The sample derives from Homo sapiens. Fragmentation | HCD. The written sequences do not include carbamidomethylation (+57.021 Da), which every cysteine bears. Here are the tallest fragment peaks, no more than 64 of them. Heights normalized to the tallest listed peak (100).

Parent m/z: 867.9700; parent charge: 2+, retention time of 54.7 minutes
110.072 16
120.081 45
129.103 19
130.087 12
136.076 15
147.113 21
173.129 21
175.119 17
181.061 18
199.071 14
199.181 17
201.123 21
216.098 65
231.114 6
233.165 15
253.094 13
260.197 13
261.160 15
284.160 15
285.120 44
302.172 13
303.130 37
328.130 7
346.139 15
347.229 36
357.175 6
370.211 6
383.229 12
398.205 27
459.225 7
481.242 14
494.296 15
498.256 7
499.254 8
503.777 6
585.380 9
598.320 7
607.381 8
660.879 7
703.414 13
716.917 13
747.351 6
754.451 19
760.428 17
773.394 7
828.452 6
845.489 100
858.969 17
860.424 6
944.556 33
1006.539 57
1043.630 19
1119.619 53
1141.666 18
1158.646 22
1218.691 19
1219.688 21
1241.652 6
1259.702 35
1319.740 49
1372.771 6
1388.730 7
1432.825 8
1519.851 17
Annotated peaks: y1+ +K = 147.113 | y2+ +L = 260.197 | y3+ +S = 347.229 | y4+ +F = 494.296 | y5+ +L = 607.381 | y6+ +F = 754.451 | y8+ +HD = 1006.539 | y8++ = 503.777 | y9+ +I = 1119.619 | y10+ +V = 1218.691 | y11+ +T = 1319.740 | y12+ +L = 1432.825 | y12++ = 716.917 | y13+ +S = 1519.851 | y13++ = 760.428 | b2+ +SQ = 216.098 | b3+ +S = 303.130 | b11+ = 1241.652 | b12+ +F = 1388.730 | y1-H2O+ = 129.103 | y1-NH3+ = 130.087 | b2-NH3+ = 199.071 | b3-H2O+ = 285.120 | b4-H2O+ = 398.205 | b5-H2O+ = 499.254 | b6-H2O+ = 598.320 | precursor-H2O++ = 858.969 | internal SL-CO = 173.129 | internal SL = 201.123 | internal FL-CO = 233.165 | internal HD = 253.094 | internal FL = 261.160 | internal SLT-H2O = 284.160 | internal SLT = 302.172 | imm(H) = 110.072 | imm(F) = 120.081 | y10+ isotope = 1219.688
Peptide matches:
1) SQSLTVIHDFLFSLK, 90%
PTMs: none | Elemental formula: C81H127N19O23 | Explained intensity: 65% | Backbone bonds with an ion: 12 of 14 | Protein's organism: Homo sapiens | Measured neutral mass: 1733.925 Da